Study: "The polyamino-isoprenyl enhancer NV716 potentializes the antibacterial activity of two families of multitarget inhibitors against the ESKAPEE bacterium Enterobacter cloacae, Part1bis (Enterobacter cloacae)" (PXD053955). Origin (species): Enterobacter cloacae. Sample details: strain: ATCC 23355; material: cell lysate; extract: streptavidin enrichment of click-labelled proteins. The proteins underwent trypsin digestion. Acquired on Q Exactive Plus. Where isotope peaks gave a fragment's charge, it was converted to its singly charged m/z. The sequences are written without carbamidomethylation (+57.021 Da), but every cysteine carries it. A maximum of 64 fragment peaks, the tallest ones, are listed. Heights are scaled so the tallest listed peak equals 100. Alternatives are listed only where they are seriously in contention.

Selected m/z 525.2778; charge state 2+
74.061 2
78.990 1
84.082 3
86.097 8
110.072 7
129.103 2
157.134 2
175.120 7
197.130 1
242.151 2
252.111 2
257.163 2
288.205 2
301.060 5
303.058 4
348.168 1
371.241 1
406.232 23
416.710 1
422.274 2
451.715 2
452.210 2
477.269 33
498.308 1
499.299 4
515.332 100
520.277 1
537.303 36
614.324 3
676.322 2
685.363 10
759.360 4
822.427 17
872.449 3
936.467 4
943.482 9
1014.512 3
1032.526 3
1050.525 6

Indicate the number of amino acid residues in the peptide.
Residues: 9.

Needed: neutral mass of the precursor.
Evaluating 2 × (m/z − 1.00728) gives 1048.541 Da.

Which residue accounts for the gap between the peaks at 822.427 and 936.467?
The residue matching the gap of 114.040 is asparagine (N), residue mass 114.043.

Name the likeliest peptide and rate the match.
LNHADQPVR
Assignment confidence: 99%

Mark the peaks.
86.097 → imm. L/I
110.072 → imm. H
175.120 → y(1)
257.163 → y(2)-NH3
348.168 → b(3)-NH3
371.241 → y(3)
499.299 → y(4)
614.324 → y(5)
685.363 → y(6)
822.427 → y(7)
936.467 → y(8)

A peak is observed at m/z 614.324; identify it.
The annotation at m/z 614.324 is y(5), which stands for the last 5 residues (DQPVR), charge 1+.

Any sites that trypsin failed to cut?
Count: 0.

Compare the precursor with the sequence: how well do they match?
The computed m/z is 525.2780; the error is therefore -0.3 ppm.

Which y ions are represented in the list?
y1, y3, y4, y5, y6, y7 and y8.